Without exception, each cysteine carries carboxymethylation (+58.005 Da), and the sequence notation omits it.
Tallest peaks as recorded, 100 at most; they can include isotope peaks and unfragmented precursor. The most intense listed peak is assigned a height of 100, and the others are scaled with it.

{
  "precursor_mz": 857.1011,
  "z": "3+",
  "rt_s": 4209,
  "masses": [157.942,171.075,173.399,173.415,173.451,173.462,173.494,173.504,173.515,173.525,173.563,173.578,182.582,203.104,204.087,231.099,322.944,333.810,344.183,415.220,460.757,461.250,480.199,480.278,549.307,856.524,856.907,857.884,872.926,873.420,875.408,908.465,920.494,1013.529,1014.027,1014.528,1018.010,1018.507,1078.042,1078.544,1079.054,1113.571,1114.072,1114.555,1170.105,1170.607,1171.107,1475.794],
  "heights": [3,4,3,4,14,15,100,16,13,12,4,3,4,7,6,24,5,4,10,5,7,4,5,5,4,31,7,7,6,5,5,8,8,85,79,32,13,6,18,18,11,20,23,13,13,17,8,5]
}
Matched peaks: 203.104 a2 | 231.099 b2 | 344.183 b3 | 415.220 b4 | 549.307 y5 | 872.926 y15^2 | 873.420 y15^2 iso1 | 875.408 y7 | 908.465 y16^2 | 1013.529 y18^2 | 1014.027 y18^2 iso1 | 1014.528 y18^2 iso2 | 1078.042 y19^2 | 1078.544 y19^2 iso1 | 1079.054 y19^2 iso2 | 1113.571 y20^2 | 1114.072 y20^2 iso1 | 1170.105 y21^2 | 1170.607 y21^2 iso1 | 1171.107 y21^2 iso2
Match: TELAEPIAVRPTSETVM[Dioxidation]YPAYAK, probability 0.40 / another sequence or form, probability 0.60
Neutral mass: 2568.281 Da

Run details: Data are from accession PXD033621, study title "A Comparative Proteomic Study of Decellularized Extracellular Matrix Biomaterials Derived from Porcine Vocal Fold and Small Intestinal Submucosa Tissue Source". Taxonomy: Sus scrofa. Peptides were produced with trypsin as the protease. Instrument used: Orbitrap Fusion.